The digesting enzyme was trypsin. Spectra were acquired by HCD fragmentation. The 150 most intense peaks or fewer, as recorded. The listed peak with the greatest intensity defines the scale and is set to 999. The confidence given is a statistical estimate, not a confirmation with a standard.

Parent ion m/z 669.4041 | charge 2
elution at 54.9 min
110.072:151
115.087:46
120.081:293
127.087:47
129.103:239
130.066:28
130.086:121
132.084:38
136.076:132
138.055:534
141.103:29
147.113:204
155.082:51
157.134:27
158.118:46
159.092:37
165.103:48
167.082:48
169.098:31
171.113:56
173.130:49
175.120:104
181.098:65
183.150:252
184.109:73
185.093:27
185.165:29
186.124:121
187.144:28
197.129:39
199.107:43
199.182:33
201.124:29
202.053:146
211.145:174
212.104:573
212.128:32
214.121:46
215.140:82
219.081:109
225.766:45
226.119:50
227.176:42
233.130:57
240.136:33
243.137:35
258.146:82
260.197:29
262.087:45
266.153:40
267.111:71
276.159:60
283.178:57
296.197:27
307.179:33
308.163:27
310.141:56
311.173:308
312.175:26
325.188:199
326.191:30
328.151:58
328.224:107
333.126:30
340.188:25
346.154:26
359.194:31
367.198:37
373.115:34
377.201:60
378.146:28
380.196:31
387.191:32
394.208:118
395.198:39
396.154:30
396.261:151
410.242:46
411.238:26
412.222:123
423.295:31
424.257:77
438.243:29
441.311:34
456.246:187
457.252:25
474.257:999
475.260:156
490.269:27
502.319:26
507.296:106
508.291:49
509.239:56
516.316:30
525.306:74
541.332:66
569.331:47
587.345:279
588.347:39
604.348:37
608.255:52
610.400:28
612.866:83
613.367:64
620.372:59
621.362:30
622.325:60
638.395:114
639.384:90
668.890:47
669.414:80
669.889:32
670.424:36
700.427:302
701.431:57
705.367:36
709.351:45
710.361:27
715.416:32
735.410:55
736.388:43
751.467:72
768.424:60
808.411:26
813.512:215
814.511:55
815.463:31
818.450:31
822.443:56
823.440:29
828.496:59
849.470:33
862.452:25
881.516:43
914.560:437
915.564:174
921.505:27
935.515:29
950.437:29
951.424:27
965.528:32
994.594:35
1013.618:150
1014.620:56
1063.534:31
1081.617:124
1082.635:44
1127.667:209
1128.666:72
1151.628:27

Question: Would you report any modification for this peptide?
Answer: No.

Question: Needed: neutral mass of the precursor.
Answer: 1336.794 Da; that is (m/z − 1.00728) times 2.

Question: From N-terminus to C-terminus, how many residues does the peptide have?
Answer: The peptide is 12 residues long.

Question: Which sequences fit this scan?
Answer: LPNVTILLPTEK [0.99]

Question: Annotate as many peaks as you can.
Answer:
129.10 y1-H2O
130.09 y1-NH3
147.11 y1
171.11 int. PT-CO
173.13 int. VT-CO
181.10 int. PT-H2O
183.15 a2
184.11 int. PN-CO
186.12 int. NV-CO
187.14 int. TI-CO
197.13 int. TI-H2O
199.11 int. PT
199.18 int. IL-CO
201.12 int. VT
211.15 b2
212.10 int. PN
214.12 int. NV
215.14 int. TI
227.18 int. IL
258.15 y2-H2O
276.16 y2
307.18 b3-H2O
308.16 b3-NH3
310.14 int. PTE-H2O
311.17 int. PNV
312.18 int. PNV 13C
325.19 b3
326.19 b3 13C
328.15 int. PTE
328.22 int. TIL
359.19 y3-H2O
377.20 y3
396.26 a4
412.22 int. PNVT
424.26 b4
441.31 int. TILL
456.25 y4-H2O
457.25 y4-H2O 13C
474.26 y4
475.26 y4 13C
507.30 b5-H2O
525.31 b5
569.33 y5-H2O
587.35 y5
588.35 y5 13C
604.35 y11-NH3++
612.87 y11++
613.37 y11++ 13C
620.37 b6-H2O
621.36 b6-NH3
638.40 b6
700.43 y6
701.43 y6 13C
751.47 b7
813.51 y7
814.51 y7 13C
914.56 y8
915.56 y8 13C
1013.62 y9
1014.62 y9 13C
1127.67 y10
1128.67 y10 13C

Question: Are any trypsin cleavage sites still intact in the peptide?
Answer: Missed cleavages: none.

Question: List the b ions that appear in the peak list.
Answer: b2, b3, b4, b5, b6 and b7.